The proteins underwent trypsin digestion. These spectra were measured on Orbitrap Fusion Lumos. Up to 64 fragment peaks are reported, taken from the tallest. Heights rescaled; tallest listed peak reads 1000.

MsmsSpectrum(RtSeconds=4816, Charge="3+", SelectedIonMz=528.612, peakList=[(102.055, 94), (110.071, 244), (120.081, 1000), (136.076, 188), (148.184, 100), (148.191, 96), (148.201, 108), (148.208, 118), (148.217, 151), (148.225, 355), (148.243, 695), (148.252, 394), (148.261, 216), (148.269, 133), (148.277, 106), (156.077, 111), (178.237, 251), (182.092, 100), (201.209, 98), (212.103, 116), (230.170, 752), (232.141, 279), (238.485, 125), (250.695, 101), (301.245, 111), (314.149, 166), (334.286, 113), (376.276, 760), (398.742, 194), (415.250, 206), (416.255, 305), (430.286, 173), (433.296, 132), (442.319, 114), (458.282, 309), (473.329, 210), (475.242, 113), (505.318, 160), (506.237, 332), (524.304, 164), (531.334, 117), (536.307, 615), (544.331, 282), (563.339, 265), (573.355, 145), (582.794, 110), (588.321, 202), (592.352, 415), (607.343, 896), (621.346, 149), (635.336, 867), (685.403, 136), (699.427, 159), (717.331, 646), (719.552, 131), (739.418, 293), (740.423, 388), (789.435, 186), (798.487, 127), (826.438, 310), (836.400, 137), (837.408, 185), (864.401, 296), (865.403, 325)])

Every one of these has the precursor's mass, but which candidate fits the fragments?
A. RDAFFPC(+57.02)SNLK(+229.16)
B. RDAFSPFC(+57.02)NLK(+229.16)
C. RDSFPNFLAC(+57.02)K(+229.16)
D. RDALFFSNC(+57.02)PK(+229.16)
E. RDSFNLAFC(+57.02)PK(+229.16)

RDSFPNFLAC(+57.02)K(+229.16) (C). How many b and y ions does each candidate match? 1 for A, 1 for B, 6 for C, 2 for D and 3 for E.

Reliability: 99%
Explained peaks:
F immonium 120.08
whole tag 230.17
y1 376.28
b4 506.24
y2 536.31
y3 607.34
b6 717.33
a7 836.40
b7 864.40
b7 isotope 865.40